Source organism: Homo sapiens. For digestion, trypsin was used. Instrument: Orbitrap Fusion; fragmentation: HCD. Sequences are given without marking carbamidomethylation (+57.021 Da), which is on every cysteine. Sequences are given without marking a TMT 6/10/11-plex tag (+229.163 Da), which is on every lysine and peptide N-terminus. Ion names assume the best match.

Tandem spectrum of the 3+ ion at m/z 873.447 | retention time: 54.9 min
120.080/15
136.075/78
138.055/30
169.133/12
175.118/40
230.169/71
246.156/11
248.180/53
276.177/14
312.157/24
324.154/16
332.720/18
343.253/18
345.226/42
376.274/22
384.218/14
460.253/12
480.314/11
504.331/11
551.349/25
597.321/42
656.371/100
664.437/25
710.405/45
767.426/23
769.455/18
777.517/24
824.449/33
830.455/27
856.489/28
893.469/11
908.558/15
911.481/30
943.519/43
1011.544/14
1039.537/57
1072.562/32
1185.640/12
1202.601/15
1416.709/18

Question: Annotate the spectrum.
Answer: 175.12: y1, 246.16: y2, 345.23: y3, 460.25: y4, 656.37: y6, 769.46: y7, 856.49: y8, 943.52: y9, 1072.56: y10, 1185.64: y11, 597.32: b3, 710.41: b4, 767.43: b5, 824.45: b6, 911.48: b7, 1039.54: b8, 1202.60: b9, 893.47: b7-18, 1011.54: a8, 312.16: int(PVD), 120.08: imm F, 136.08: imm Y, 230.17: intact tag

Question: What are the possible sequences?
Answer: YGFLGGSQYSGSLESSIPVDVAR [0.99]

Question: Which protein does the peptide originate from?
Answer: TBC1 domain family member 10B (TBC1D10B, Q4KMP7), residues 307 to 329.